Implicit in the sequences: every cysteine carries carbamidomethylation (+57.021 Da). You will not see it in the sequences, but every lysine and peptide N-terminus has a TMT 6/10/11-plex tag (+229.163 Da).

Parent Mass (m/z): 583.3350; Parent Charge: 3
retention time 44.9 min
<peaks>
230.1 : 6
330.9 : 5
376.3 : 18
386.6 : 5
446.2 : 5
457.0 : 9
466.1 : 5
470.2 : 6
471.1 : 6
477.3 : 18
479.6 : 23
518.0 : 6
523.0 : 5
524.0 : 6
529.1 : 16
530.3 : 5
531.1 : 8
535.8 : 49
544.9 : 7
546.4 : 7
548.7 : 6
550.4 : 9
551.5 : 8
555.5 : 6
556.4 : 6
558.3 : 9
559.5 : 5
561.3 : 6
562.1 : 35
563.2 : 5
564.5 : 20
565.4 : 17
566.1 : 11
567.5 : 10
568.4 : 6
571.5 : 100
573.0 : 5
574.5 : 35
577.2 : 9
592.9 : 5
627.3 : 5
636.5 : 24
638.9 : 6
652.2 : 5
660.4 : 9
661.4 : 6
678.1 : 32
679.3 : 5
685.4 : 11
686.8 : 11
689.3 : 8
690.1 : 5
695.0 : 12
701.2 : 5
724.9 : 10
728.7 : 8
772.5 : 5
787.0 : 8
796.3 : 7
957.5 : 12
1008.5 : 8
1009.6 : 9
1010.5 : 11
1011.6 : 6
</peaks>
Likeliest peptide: LQDVSGQLNSTK (99%)
PTMs: only the fixed ones
Intensity explained: 34%
From protein: Bromodomain-containing protein 2 (Brd2, Q7JJ13)
Protein positions: 738-749
Organism: Mus musculus
Measured neutral mass: 1746.983 Da
Order not shown by the fragments: L1-V4, G6-Q7
Annotation: b8++ (535.8); b11-H2O++ (678.1); b10++ (636.5); b7++ (479.6); y3 (564.5); y1 (376.3); y2 (477.3); b7 (957.5); b11++ (686.8); b4 (685.4); a3 (558.3); y4-H2O (660.4); y3-H2O (546.4); b5 (772.5); b9++ (592.9); b10-H2O++ (627.3)

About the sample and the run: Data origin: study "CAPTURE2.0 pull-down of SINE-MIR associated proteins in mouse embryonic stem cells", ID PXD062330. Taxon: Mus musculus. enzyme=trypsin. The instrument was Orbitrap Eclipse, and the fragmentation method was CID. The fragment scans are low resolution (about ±0.5 m/z).